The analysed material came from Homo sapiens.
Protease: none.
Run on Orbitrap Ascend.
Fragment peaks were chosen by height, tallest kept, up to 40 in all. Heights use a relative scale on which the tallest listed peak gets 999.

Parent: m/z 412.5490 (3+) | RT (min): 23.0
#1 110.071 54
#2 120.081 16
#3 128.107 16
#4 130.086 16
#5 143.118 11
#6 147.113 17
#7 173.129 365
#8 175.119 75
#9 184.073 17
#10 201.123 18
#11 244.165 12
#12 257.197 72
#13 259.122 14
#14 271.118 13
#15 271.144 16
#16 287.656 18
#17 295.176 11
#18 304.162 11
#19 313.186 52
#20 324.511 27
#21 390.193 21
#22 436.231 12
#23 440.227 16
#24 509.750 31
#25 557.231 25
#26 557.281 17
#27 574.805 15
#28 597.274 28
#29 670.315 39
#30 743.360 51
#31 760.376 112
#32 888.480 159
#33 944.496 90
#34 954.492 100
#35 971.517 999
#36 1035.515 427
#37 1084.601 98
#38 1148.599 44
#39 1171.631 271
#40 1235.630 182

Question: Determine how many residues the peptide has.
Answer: Residues: 9.

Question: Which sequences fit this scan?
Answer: SIM[Oxidation]KWNRER, probability 99%

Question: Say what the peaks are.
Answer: 173.129 = a2; 175.119 = y1; 201.123 = b2; 287.656 = y4^2; 304.162 = y2; 436.231 = y6-17^2; 509.750 = y7-17^2; 557.281 = y4-17; 574.805 = y8^2; 743.360 = y5-17; 888.480 = y6; 971.517 = y7-64; 1035.515 = y7; 1084.601 = y8-64; 1148.599 = y8; 1235.630 = prec